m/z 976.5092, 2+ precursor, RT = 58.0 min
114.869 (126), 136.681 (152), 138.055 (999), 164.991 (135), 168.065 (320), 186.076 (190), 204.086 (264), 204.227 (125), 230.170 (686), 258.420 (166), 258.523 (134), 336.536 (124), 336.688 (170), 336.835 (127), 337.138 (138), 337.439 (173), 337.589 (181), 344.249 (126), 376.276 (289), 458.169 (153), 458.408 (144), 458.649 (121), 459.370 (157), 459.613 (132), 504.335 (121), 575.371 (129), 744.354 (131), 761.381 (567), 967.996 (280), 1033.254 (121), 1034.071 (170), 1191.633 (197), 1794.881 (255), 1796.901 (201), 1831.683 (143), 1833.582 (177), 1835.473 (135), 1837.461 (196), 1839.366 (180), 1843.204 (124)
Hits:
  [TMT6plex]-REMDQTMAANAQK[TMT6plex] - probable, 90%
Modifications: a TMT 6/10/11-plex tag on the N-terminus and a TMT 6/10/11-plex tag on K13
Formula: C74[13C]8H140N22[15N]2O26S2
Calculated monoisotopic mass: 1951.0021 Da
Matched intensity: 28%
Cleavages seen: 4 of 12
Fragment assignments: 376.276 y1; 504.335 y2; 575.371 y3; 1191.633 y9; 761.381 b4; 744.354 b4-NH3; 967.996 p-NH3++; 230.170 intact tag

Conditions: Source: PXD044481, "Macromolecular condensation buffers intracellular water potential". The specimen is from Mus musculus. Conditions of this sample: material: primary lung fibroblasts; tmt channels: control, hypoosmotic, hyperosmotic, low temperature, high temperature (duplicates) mixed in one run. The proteins were cleaved with trypsin. Instrument used: Q Exactive. Fragmentation used: HCD.